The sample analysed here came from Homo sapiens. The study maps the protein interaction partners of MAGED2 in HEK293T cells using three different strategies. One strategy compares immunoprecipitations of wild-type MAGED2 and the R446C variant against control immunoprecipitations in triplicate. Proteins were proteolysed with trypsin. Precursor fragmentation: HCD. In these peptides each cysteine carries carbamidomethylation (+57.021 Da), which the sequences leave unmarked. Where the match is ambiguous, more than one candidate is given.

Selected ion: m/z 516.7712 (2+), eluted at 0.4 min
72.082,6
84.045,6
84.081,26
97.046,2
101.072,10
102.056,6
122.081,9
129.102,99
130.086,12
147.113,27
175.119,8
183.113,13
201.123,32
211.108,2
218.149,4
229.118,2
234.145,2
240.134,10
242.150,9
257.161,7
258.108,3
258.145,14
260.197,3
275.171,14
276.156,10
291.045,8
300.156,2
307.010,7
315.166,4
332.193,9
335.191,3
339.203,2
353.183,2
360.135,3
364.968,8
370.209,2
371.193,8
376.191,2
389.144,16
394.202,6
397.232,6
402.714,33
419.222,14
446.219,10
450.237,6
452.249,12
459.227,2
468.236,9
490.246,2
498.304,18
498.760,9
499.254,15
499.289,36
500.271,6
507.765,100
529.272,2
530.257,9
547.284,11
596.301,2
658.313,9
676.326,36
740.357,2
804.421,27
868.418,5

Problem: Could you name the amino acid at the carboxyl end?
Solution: Lysine (K).

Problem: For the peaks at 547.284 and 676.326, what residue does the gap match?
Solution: Delta = 129.042; match: glutamate (E) (residue mass 129.043).

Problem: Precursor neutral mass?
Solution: 1031.528 Da = 2 × (m/z − 1.00728).

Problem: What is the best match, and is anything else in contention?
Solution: EVKEQSGQK
Estimated confidence: 0.99

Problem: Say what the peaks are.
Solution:
147.113,y1
275.171,y2
332.193,y3
419.222,y4
547.284,y5
676.326,y6
804.421,y7
402.714,y7++
452.249,y8++
229.118,b2
129.102,y1-H2O
130.086,y1-NH3
257.161,y2-H2O
258.145,y2-NH3
315.166,y3-NH3
529.272,y5-H2O
530.257,y5-NH3
658.313,y6-H2O
394.202,y7-NH3++
211.108,b2-H2O
339.203,b3-H2O
596.301,b5-H2O
740.357,b7-H2O
868.418,b8-H2O
102.056,a1
201.123,a2
507.765,precursor-H2O++
258.108,int EQ
72.082,immonium V
84.045,immonium E-H2O
84.081,immonium K-NH3
101.072,immonium Q

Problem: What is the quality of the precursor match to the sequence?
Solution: The theoretical m/z is 516.7696, which gives an error of +3.0 ppm.